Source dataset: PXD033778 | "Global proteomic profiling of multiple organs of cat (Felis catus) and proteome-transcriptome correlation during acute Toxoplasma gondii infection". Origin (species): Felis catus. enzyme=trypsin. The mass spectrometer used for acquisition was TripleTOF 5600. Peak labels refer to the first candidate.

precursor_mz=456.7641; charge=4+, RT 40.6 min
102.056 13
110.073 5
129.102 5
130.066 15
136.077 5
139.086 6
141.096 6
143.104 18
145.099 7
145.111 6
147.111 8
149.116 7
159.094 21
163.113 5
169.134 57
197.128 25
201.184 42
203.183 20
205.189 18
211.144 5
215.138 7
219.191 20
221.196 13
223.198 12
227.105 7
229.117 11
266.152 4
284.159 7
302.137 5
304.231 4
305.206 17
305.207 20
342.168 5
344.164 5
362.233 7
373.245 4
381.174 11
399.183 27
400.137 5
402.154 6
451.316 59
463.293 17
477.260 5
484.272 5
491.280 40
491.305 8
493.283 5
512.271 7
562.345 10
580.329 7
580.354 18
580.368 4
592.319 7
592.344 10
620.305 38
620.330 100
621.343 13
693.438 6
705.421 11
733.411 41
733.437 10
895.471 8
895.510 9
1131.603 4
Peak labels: 620.330 = b2+, 451.316 = y1+, 733.411 = b3+, 399.183 = internal-PVSD, 159.094 = W immonium, 463.293 = a1+, 102.056 = E immonium, 705.421 = a3+, 562.345 = y2-H2O+, 592.344 = a2+, 895.510 = y5+, 284.159 = internal-PVS, 512.271 = internal-PVSDL, 693.438 = y3+, 1131.603 = b7+, 580.368 = y2+
Possible peptides:
1. (itraq8)-WELPVSDLEK(itraq8) (near certain)
Calculated monoisotopic mass: 1823.0290 Da; Precursor mass error: -0.9 ppm; Intensity explained: 37%; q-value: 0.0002; Species: Felis catus; Precursor neutral mass: 1823.027 Da; Order not fixed by the main ion series: W1-E2, P4-V5, S6-D7